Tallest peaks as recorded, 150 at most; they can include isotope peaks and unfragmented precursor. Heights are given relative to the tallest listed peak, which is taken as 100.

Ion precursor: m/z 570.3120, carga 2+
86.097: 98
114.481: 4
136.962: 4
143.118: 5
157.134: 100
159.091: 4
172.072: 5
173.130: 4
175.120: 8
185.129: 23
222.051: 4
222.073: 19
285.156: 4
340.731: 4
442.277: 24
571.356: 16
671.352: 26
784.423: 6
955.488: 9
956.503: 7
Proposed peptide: AIGNINDAPVR
Reliability: very high, 99%
Chemical formula: C48H82N16O16
Calculated mass: 1138.6095 Da
Precursor mass error: -0.0 ppm
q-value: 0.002
Source protein: Vacuolar protein sorting-associated protein (SMACR_09548, A0A8S8ZY54)
Position in protein: 2784-2794
Protein's organism: Sordaria macrospora
Neutral mass: 1138.609 Da
Cleavage: one end was not made by the enzyme
Stretches of unproven order: A1-I2, G3-N4, N6-D7, A8-V10
Annotated peaks:
y_1	175.12
y_4	442.28
y_6	671.35
y_7	784.42
y_9	955.49
b_2	185.13
a_2	157.13
internal GN	172.07
internal IGN	285.16
imm. L/I	86.10

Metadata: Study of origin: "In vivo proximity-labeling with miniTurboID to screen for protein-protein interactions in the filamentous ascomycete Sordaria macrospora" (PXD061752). The sample was sourced from Sordaria macrospora. Sample details: material: mycelium, biotin affinity-enriched proteins; medium: Biomalt maize medium. The protease here was trypsin. MS instrument: Q Exactive HF. Multiply charged fragments may be listed at their singly charged m/z, since the data were charge-deconvoluted.